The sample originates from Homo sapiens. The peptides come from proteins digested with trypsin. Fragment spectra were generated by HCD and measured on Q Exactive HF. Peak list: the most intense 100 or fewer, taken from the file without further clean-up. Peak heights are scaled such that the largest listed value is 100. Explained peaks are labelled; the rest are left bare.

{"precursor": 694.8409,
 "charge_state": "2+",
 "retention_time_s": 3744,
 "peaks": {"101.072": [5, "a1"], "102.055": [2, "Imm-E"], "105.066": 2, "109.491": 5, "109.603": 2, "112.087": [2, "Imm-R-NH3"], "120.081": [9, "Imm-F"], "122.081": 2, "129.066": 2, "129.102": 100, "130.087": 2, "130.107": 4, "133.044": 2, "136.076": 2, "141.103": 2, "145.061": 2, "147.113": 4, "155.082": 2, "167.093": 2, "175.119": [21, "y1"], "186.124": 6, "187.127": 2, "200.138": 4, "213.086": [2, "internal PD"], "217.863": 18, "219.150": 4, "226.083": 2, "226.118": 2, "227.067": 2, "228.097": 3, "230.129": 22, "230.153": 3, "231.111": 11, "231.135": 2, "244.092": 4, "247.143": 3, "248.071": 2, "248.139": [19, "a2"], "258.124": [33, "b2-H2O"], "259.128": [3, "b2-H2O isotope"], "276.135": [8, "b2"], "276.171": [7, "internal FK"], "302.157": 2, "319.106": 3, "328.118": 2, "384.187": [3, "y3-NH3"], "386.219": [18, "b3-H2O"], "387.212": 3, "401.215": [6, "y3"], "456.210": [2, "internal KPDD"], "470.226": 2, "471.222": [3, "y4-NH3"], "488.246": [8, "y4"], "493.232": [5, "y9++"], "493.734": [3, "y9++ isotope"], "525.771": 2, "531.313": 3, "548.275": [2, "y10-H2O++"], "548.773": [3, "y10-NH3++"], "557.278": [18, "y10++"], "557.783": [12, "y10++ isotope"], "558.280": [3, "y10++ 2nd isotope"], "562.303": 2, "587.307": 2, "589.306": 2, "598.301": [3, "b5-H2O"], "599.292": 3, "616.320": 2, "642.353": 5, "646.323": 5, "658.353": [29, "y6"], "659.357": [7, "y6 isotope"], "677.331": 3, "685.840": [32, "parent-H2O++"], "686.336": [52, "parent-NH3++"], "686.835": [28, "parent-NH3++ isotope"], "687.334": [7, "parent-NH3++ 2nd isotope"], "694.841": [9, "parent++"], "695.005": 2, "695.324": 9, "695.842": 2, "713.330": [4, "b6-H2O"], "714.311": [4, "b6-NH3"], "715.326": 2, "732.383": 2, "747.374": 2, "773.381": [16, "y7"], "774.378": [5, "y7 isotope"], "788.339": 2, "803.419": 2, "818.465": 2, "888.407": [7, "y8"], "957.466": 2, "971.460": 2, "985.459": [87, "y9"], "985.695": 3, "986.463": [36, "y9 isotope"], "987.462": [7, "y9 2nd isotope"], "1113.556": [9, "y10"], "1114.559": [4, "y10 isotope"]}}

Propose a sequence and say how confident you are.
QFKPDDGISPER 99%

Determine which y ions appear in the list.
y1, y3, y4, y6, y7, y8, y9 and y10.

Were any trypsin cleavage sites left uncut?
The peptide contains none.

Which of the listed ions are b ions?
b2.

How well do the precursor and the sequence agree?
That is an error of -4.3 ppm, since the calculated m/z is 694.8439.